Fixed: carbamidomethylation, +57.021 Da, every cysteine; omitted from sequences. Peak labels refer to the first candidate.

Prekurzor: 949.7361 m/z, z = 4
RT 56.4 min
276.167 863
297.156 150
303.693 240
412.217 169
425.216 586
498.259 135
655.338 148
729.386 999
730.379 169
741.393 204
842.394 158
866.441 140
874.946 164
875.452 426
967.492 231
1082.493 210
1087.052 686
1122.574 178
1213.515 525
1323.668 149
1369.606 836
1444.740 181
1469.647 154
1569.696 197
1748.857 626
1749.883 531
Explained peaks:
ion	m/z
y7	729.386
y2	276.167
y20(2+)	1087.052
y8-17(2+)	425.216
y9	967.492
b6	741.393
y21(2+)	1122.574
y16(2+)	874.946
int. APQ	297.156
y12	1323.668
b12(2+)	655.338
y8	866.441
Likeliest peptide: LNQKEQPTVEAAATAAPQAQPQTVEQVTHPAAVDTR (confidence 0.90)
Chemical formula: C161H263N49O57
Calculated monoisotopic mass: 3794.9187 Da
Precursor mass error: -0.9 ppm
Explained intensity: 50%
Backbone bonds with an ion: 10 of 35
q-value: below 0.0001
Precursor neutral mass: 3794.915 Da

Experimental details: The sample comes from Streptococcus mutans serotype C. Sample details: material: cytoplasmic membrane; medium: Terleckyj defined medium; genotype: srtA deletion. Enzymatic digestion was performed using trypsin. These spectra were measured on Q Exactive HF.